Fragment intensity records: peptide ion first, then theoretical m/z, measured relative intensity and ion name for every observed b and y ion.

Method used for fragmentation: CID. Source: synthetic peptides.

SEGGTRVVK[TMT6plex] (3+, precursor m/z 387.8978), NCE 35
473.306/1.000 [y7(2+)]
217.082/0.130 [b2]
188.642/0.070 [y1(2+)]
376.276/0.070 [y1]
444.795/0.040 [y6(2+)]
365.760/0.020 [y4(2+)]
475.344/0.020 [y2]
344.175/0.010 [b7(2+)]
416.284/0.010 [y5(2+)]

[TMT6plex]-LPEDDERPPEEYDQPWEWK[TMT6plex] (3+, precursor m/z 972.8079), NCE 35
1287.585/1.000 [y18(2+)]
907.918/0.780 [b13(2+)]
799.404/0.730 [b5]
1059.510/0.710 [y14(2+)]
1102.588/0.410 [y6]
755.364/0.300 [y9(2+)]
1380.679/0.280 [y8]
684.377/0.250 [b4]
343.254/0.220 [b1]
562.355/0.220 [y2]
1117.024/0.200 [y15(2+)]
1084.547/0.190 [b7]
1178.034/0.190 [b17(2+)]
376.276/0.160 [y1]
916.938/0.150 [y12(2+)]
928.446/0.150 [b6]
1174.537/0.100 [y16(2+)]
877.477/0.090 [y4]
691.398/0.080 [y3]
994.989/0.080 [y13(2+)]
1832.869/0.080 [y12]
704.351/0.070 [b10(2+)]
569.350/0.060 [b3]
591.304/0.050 [b8(2+)]
1113.513/0.050 [b16(2+)]
1814.828/0.050 [b13]
690.843/0.040 [y8(2+)]
850.404/0.040 [b12(2+)]
974.530/0.040 [y5]
1271.074/0.040 [b18(2+)]
487.768/0.030 [y5(2+)]
1217.615/0.030 [y7]
1239.058/0.030 [y17(2+)]
1278.653/0.030 [b9]
1509.721/0.030 [y9]
609.311/0.020 [y7(2+)]
868.412/0.020 [y11(2+)]
1020.473/0.020 [b15(2+)]
1942.887/0.020 [b14]
639.830/0.010 [b9(2+)]
819.885/0.010 [y10(2+)]

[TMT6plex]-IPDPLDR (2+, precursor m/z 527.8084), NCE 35
500.283/1.000 [y4]
555.334/0.900 [b3]
343.254/0.140 [b1]
712.362/0.100 [y6]
880.498/0.060 [b6]
175.119/0.040 [y1]
765.471/0.010 [b5]

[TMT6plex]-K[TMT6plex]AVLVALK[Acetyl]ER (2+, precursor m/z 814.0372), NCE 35
1040.646/1.000 [y9]
969.686/0.610 [b5]
870.618/0.580 [b4]
587.428/0.540 [b1]
757.534/0.520 [b3]
658.465/0.430 [b2]
520.865/0.340 [b6(2+)]
1452.955/0.330 [b9]
726.981/0.300 [b9(2+)]
662.460/0.290 [b8(2+)]
1153.807/0.280 [b7]
485.347/0.180 [b5(2+)]
577.407/0.180 [b7(2+)]
1323.913/0.120 [b8]
474.267/0.070 [y3]
304.162/0.020 [y2]
329.698/0.020 [y5(2+)]

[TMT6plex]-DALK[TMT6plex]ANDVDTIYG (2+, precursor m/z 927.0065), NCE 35
807.959/1.000 [b11(2+)]
700.893/0.870 [b9(2+)]
593.845/0.720 [b7(2+)]
889.490/0.660 [b12(2+)]
751.417/0.610 [b10(2+)]
643.379/0.170 [b8(2+)]
345.197/0.060 [b1]
886.576/0.060 [b4]
536.332/0.050 [b6(2+)]
1186.683/0.050 [b7]
1508.816/0.050 [y12]
529.318/0.030 [b3]
957.613/0.030 [b5]
1285.752/0.030 [b8]
416.234/0.020 [b2]
1071.656/0.020 [b6]
1324.695/0.020 [y10]
1400.779/0.020 [b9]

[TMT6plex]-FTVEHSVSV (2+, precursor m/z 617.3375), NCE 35
465.748/1.000 [b6(2+)]
558.798/0.750 [b8(2+)]
515.282/0.547 [b7(2+)]
422.232/0.391 [b5(2+)]
706.397/0.203 [b4]
843.456/0.141 [b5]
528.278/0.062 [y5]
577.355/0.047 [b3]
930.488/0.047 [b6]
205.118/0.031 [y2]